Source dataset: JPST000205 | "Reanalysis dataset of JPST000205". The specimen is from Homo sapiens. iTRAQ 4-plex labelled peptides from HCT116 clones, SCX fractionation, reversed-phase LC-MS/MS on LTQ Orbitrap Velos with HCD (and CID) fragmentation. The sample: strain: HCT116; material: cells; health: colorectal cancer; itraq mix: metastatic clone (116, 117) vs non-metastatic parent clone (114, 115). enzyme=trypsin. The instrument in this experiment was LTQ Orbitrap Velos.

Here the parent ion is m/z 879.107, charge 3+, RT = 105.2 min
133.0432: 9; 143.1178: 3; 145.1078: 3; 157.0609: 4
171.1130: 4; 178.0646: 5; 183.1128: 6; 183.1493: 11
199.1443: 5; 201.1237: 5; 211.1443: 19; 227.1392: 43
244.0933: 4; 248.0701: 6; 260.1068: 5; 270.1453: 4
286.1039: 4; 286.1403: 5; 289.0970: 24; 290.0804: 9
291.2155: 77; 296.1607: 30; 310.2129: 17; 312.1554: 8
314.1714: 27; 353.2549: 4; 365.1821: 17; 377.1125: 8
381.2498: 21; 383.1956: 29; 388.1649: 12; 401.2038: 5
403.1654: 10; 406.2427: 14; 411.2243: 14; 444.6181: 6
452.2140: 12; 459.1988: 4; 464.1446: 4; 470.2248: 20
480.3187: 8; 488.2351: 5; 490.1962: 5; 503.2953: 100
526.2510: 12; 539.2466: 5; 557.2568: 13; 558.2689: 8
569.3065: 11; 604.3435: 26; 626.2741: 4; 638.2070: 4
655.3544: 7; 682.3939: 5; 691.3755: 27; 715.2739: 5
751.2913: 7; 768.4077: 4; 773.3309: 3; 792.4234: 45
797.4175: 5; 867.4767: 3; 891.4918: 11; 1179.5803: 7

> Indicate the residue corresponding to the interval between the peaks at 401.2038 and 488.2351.
Here the gap is 87.0313, a match for serine (S) with its residue mass of 87.0320.

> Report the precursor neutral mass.
It is 2634.299 Da, since (m/z − 1.00728) × 3 gives that value.

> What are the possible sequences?
(+42.01)-AISSSSC(+57.02)ELPLVAVC(+57.02)QVTSTPDK(+144.10) [very high, 99%]

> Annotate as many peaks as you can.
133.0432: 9 imm(C(cam)); 143.1178: 3 internal-VA-CO; 145.1078: 3 tag ion; 157.0609: 4 unassigned
171.1130: 4 internal-VA; 178.0646: 5 unassigned; 183.1128: 6 internal-IS-H2O; 183.1493: 11 internal-LP-CO
199.1443: 5 a2; 201.1237: 5 internal-IS; 211.1443: 19 internal-LP; 227.1392: 43 b2
244.0933: 4 unassigned; 248.0701: 6 internal-SC(+57.02); 260.1068: 5 internal-VC(+57.02); 270.1453: 4 unassigned
286.1039: 4 unassigned; 286.1403: 5 internal-STP; 289.0970: 24 internal-C(+57.02)Q; 290.0804: 9 internal-C(+57.02)E
291.2155: 77 y1; 296.1607: 30 b3-H2O; 310.2129: 17 internal-PLV; 312.1554: 8 unassigned
314.1714: 27 b3; 353.2549: 4 unassigned; 365.1821: 17 unassigned; 377.1125: 8 internal-SC(+57.02)E
381.2498: 21 internal-PLVA; 383.1956: 29 b4-H2O; 388.1649: 12 internal-VC(+57.02)Q; 401.2038: 5 b4
403.1654: 10 internal-C(+57.02)EL; 406.2427: 14 y2; 411.2243: 14 unassigned; 444.6181: 6 unassigned
452.2140: 12 unassigned; 459.1988: 4 unassigned; 464.1446: 4 internal-SSC(+57.02)E; 470.2248: 20 b5-H2O
480.3187: 8 internal-PLVAV; 488.2351: 5 b5; 490.1962: 5 internal-SC(+57.02)EL; 503.2953: 100 y3
526.2510: 12 unassigned; 539.2466: 5 unassigned; 557.2568: 13 b6-H2O; 558.2689: 8 unassigned
569.3065: 11 unassigned; 604.3435: 26 y4; 626.2741: 4 unassigned; 638.2070: 4 unassigned
655.3544: 7 unassigned; 682.3939: 5 unassigned; 691.3755: 27 y5; 715.2739: 5 unassigned
751.2913: 7 unassigned; 768.4077: 4 unassigned; 773.3309: 3 unassigned; 792.4234: 45 y6
797.4175: 5 unassigned; 867.4767: 3 unassigned; 891.4918: 11 y7; 1179.5803: 7 y9

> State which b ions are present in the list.
b2, b3, b4 and b5.

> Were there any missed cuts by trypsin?
Zero missed sites.

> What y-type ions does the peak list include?
y1, y2, y3, y4, y5, y6, y7 and y9.

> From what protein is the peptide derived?
Deaminated glutathione amidase (NIT1, Q86X76), residues 38 to 60.